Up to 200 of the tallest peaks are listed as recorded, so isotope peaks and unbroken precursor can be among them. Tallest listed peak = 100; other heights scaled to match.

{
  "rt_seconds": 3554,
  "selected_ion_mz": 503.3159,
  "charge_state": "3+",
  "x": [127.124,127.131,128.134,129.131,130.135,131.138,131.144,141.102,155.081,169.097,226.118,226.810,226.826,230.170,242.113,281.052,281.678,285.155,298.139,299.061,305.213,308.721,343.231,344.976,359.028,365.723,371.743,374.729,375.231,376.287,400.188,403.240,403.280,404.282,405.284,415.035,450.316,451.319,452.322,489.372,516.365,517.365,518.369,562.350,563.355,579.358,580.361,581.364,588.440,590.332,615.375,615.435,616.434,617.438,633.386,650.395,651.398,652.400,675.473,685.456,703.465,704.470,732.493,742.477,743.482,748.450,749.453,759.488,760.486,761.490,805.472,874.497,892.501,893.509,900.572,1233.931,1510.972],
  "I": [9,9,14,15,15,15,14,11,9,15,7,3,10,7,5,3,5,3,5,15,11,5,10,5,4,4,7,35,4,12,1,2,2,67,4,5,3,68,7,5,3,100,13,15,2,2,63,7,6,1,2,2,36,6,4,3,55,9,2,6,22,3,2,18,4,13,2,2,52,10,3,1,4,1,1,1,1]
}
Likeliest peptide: (tmtpro)-VLVSGPAEK(tmtpro)
Match confidence: 99%
Modifications: a TMTpro tag on the N-terminus and a TMTpro tag on K9; Calculated monoisotopic mass: 1506.9267 Da; Error: -0.5 ppm; Explained intensity: 89%; Bonds covered: 8 of 8; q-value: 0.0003; From protein: Glyceraldehyde-3-phosphate dehydrogenase (gapdh, Q6MP20); Protein positions: 116-124; Taxon: Bdellovibrio bacteriovorus; Neutral mass: 1506.926 Da; Residues whose order the peaks leave open: none
Peaks accounted for: 127.124 reporter ion, 127.131 reporter ion, 128.134 reporter ion, 129.131 reporter ion, 130.135 reporter ion, 131.138 reporter ion, 131.144 reporter ion, 141.102 internal-PA-CO, 155.081 internal-GP, 169.097 internal-PA, 226.118 internal-GPA, 242.113 internal-SGP, 281.678 y2-H2O²⁺, 298.139 internal-PAE, 305.213 tag ion, 365.723 y4-H2O²⁺, 374.729 y4²⁺, 375.231 y4²⁺ M+1, 376.287 a1, 403.240 y5²⁺, 404.282 b1, 405.284 b1 M+1, 451.319 y1, 452.322 y1 M+1, 489.372 a2, 517.365 b2, 518.369 b2 M+1, 562.350 y2-H2O, 563.355 y2-H2O M+1, 580.361 y2, 581.364 y2 M+1, 588.440 a3, 616.434 b3, 617.438 b3 M+1, 633.386 y3-H2O, 651.398 y3, 652.400 y3 M+1, 675.473 a4, 685.456 b4-H2O, 703.465 b4, 704.470 b4 M+1, 732.493 a5, 742.477 b5-H2O, 743.482 b5-H2O M+1, 748.450 y4, 749.453 y4 M+1, 760.486 b5, 761.490 b5 M+1, 805.472 y5, 874.497 y6-H2O, 892.501 y6, 893.509 y6 M+1

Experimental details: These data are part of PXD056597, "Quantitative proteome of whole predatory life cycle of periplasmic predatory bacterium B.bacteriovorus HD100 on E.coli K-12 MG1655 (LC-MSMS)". Sample organism: Bdellovibrio bacteriovorus HD100. Recorded for this sample: strain: HD100 and K-12 MG1655; material: cell pellet; genotype: wild type; medium: Ca/HEPES buffer. Protease used: trypsin. What were the spectra measured on? Orbitrap Fusion Lumos.